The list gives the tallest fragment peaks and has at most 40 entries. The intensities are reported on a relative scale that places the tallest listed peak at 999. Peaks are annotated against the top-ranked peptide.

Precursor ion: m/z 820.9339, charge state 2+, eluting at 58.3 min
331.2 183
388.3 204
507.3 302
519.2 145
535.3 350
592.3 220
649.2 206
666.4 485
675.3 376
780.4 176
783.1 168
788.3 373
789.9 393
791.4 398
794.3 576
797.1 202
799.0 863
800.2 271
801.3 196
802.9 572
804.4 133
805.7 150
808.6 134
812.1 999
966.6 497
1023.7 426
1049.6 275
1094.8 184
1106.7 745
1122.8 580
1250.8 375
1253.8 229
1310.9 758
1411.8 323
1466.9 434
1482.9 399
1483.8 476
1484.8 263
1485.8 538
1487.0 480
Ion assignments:
y4	519.2
y6 +GV	675.3
y9 +GK[+42.0106]F	1049.6
y10 +G	1106.7
y11 +F	1253.8
y12 +G	1310.9
b1 +[+229.1629]-T	331.2
b2 +G	388.3
b3 +F	535.3
b4 +G	592.3
b7 +GK[+42.0106]F	966.6
b8 +G	1023.7
b9 +V	1122.8
b10 +Q	1250.8
b12 +SE	1466.9
y7-18	804.4
a3	507.3
a9	1094.8
parent-18^2	812.1
Best match: [+229.1629]-TGFGGK[+42.0106]FGVQSER
Confidence: secure, 99%
Modified residues: a TMT 6/10/11-plex tag on the N-terminus and acetylation on K6; Mass error: +0.7 ppm; Bond coverage: 9 of 12; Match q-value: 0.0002; Protein match: Src substrate cortactin (CTTN, Q14247); Protein positions: 267-279

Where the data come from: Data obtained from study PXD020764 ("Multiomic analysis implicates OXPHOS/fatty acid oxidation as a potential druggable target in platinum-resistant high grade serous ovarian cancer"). Sample from Homo sapiens. Sample details: material: cells; health: high grade serous ovarian cancer; extract: acetyl-lysine peptide enrichment (acetylome); multiplexed conditions: cell line pairs (platinum-sensitive and resistant), carboplatin 8 h, 24 h or vehicle, plus bridge channel. Digest: trypsin. Instrument: Orbitrap Fusion, CID. Fragment m/z values are accurate only to about 0.5.